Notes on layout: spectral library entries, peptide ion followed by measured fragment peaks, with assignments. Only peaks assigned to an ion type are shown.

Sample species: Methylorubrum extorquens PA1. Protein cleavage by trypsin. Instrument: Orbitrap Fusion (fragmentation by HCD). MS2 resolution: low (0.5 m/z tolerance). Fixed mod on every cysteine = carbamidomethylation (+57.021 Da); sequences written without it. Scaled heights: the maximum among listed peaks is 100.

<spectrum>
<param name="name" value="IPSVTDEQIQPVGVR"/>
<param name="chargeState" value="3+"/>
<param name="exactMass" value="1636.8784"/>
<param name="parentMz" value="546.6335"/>
<mass>527.3 870.6 528.4 645.4 655.5 871.5 435.7 397.4 175.1 742.6 331.1 732.4 613.4 430.3 768.5</mass>
<intensity>100.0 31.5 25.5 19.7 19.5 11.5 11.0 10.4 9.8 8.3 7.4 7.3 7.2 7.0 6.2</intensity>
<ion>"y5+" "b8+" "y5+ iso1" "b12-H2O++" "y6+" "b8+ iso1" "b8++" "b4+" "y1+" "b7+" "y3+" "b14++" "b6+" "y4+" "y7+"</ion>
</spectrum>
Confidence in the match: 99%